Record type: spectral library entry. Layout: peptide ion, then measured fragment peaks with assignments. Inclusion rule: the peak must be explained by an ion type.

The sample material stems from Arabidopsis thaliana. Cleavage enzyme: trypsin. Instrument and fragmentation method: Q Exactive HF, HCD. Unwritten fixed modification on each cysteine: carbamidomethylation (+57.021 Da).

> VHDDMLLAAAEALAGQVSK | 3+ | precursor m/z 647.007
> (1237.5862, 0.16) = b12
> (1166.5520, 0.12) = b11
> (1115.6041, 0.07) = y12
> (1044.5671, 0.13) = y11
> (1037.5070, 0.22) = b10
> (973.5319, 0.26) = y10
> (966.4717, 0.55) = b9
> (902.4937, 0.45) = y9
> (895.4338, 0.84) = b8
> (884.4850, 0.07) = y9-H2O
> (824.3968, 0.83) = b7
> (773.4523, 0.66) = y8
> (711.3126, 1.00) = b6
> (702.4152, 0.68) = y7
> (683.3189, 0.10) = a6
> (598.2294, 0.26) = b5
> (589.3307, 0.97) = y6
> (583.7802, 0.13) = b11^2
> (519.2585, 0.20) = b10^2
> (518.2932, 0.86) = y5
> (499.1566, 0.05) = int. HDDM
> (483.7395, 0.59) = b9^2
> (467.1883, 0.06) = b4
> (461.2734, 0.08) = y4
> (448.2208, 0.77) = b8^2
> (444.2443, 0.05) = y4-NH3
> (412.7021, 0.33) = b7^2
> (370.2090, 0.07) = int. LAGQ
> (343.1617, 0.12) = int. AAAE
> (333.2136, 0.23) = y3
> (285.1574, 0.06) = int. GQV
> (272.1241, 0.21) = int. AAE
> (257.1242, 0.19) = int. AGQ
> (256.1664, 0.05) = int. LAA
> (237.1352, 0.06) = b2
> (234.1448, 0.36) = y2
> (216.1340, 0.06) = y2-H2O
> (214.1188, 0.05) = int. AAA
> (201.0869, 0.34) = int. AE
> (186.0873, 0.18) = int. GQ
> (185.1285, 0.13) = int. LA
> (173.0922, 0.10) = int. AE-CO
> (157.1338, 0.10) = int. LA-CO
> (147.1126, 0.14) = y1
> (143.0815, 0.19) = int. AA
Probability correct: 0.99